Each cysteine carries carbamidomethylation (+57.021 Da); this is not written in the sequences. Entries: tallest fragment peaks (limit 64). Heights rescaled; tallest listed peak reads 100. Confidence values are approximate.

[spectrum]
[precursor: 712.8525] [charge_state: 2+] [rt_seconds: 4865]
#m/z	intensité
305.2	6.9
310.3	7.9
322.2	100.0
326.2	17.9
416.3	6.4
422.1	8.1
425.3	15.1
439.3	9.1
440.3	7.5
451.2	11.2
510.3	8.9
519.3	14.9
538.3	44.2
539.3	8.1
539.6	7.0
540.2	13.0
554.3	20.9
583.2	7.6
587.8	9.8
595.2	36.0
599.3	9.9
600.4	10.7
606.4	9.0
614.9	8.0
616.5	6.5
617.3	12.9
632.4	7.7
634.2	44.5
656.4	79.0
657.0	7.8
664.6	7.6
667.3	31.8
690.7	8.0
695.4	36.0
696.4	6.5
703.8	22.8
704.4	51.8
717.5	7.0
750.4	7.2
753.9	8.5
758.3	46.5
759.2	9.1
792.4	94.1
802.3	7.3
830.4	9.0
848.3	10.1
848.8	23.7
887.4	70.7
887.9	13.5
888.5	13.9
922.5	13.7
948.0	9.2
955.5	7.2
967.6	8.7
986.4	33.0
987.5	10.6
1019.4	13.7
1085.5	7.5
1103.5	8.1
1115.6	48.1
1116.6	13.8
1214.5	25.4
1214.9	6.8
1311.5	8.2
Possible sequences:
  IPVEVEYGSEFR, confident
Monoisotopic mass: 1423.6983 Da; Explained intensity: 52%; Bond coverage: 9 of 11
Marked peaks:
m/z 305.2: y_2-NH3
m/z 310.3: b_3
m/z 322.2: y_2
m/z 439.3: b_4
m/z 451.2: y_3
m/z 510.3: a_5
m/z 538.3: b_5 or y_4
m/z 595.2: y_5
m/z 656.4: y_11++
m/z 667.3: b_6
m/z 703.8: precursor-H2O++
m/z 758.3: y_6
m/z 759.2: y_6 isotope
m/z 802.3: a_7
m/z 830.4: b_7
m/z 887.4: y_7
m/z 986.4: y_8
m/z 987.5: y_8 isotope
m/z 1085.5: b_10-H2O
m/z 1103.5: b_10
m/z 1115.6: y_9
m/z 1116.6: y_9 isotope
m/z 1214.5: y_10
m/z 1311.5: y_11

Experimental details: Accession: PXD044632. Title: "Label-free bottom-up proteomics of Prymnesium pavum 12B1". This sample is of Prymnesium parvum origin. Experimental condition: strain: 12B1; material: lyophilized cell pellet; extract: tryptic peptides (urea/SDS lysate). The proteins had been digested by trypsin. The measurements used Orbitrap Fusion as the mass spectrometer and CID for fragmentation. MS2 resolution: low (0.5 m/z tolerance).